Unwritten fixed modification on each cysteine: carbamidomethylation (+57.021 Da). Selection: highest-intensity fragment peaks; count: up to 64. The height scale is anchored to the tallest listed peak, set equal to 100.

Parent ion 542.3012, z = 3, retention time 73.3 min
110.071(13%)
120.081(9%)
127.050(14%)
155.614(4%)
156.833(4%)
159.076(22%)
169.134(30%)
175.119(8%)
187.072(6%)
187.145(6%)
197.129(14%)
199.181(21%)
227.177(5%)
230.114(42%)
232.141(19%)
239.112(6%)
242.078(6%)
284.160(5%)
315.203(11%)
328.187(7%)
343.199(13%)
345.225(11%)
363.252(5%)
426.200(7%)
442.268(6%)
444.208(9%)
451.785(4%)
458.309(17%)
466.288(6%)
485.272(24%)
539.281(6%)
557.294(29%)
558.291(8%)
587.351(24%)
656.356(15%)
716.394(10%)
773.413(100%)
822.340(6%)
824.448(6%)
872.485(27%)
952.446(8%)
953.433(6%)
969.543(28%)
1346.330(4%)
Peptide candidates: {"TGAIVDVPVGEELLGR": "99%"}
PTMs: none
Formula: C71H121N19O24
Calculated mass: 1623.8832 Da
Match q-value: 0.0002
From protein: ATP synthase F(1) complex subunit alpha, mitochondrial (ATP5F1A, P25705)
Protein's organism: Homo sapiens
Observed mass: 1623.882 Da
Stretches of unproven order: T1-G2
Marked peaks:
- 175.119: y1
- 232.141: y2
- 345.225: y3
- 458.309: y4
- 587.351: y5
- 716.394: y6
- 773.413: y7
- 872.485: y8
- 969.543: y9
- 485.272: y9++
- 159.076: b2
- 230.114: b3
- 343.199: b4
- 442.268: b5
- 557.294: b6
- 656.356: b7
- 539.281: b6-H2O
- 315.203: a4
- 169.134: VP-CO internal
- 187.072: GE internal
- 197.129: VP internal
- 199.181: LL-CO internal
- 227.177: LL internal
- 328.187: IVD internal

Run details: Sampled organism(s): Homo sapiens. Conditions of this sample: material: laser-microdissected kidney biopsy tissue (FFPE); clinical group: idiopathic nephrotic syndrome. Digestion: trypsin. Precursors were fragmented using HCD; instrument: Orbitrap Exploris 480.